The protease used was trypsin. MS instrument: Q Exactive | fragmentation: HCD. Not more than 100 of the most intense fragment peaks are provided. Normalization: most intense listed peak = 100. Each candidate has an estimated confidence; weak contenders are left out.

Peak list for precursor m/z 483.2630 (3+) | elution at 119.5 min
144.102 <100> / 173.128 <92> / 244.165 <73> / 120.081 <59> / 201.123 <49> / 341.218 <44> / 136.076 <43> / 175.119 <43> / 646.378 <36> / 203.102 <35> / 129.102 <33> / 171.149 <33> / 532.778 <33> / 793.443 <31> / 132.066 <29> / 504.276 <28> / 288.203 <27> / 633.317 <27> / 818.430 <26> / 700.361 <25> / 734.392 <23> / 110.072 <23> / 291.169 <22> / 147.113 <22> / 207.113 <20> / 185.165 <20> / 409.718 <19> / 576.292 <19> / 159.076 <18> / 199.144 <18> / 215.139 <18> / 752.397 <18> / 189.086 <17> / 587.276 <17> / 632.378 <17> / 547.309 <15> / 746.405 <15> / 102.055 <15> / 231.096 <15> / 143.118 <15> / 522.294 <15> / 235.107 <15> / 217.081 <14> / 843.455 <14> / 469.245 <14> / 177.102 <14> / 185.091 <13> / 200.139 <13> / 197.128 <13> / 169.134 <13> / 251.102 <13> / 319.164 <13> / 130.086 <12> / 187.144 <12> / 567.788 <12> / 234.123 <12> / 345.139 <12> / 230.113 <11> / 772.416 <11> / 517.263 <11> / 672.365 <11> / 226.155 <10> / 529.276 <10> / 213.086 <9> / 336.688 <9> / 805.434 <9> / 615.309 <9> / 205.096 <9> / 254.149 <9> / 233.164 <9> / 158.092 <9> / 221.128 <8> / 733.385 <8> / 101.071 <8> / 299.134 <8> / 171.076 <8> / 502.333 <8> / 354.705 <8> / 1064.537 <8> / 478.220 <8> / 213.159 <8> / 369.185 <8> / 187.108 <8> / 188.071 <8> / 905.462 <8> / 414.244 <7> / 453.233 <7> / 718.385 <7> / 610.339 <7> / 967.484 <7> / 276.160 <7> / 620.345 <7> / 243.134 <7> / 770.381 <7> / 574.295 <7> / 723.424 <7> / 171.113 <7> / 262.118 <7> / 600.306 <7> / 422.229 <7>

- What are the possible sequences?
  {"SLLTGASPGWHPPK": "99%"}

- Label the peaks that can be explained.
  {"y1": 147.113, "y2": 244.165, "y3": 341.218, "y3^2": 171.113, "y7": 818.430, "y7^2": 409.718, "y8": 905.462, "y8^2": 453.233, "y10^2": 517.263, "y11^2": 567.788, "b2": 201.123, "y1-H2O": 129.102, "y1-NH3": 130.086, "y2-H2O": 226.155, "y13-NH3^2": 672.365, "a2": 173.128, "internal TGA": 230.113, "internal PGWH": 478.220, "Imm-H": 110.072}

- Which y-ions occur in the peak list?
  y1, y2, y3, y7, y8, y10 and y11.

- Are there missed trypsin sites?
  No site was missed.

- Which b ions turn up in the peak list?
  b2.

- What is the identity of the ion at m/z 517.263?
  Identity of m/z 517.263: y10^2 - the last 10 residues (GASPGWHPPK), charge 2+.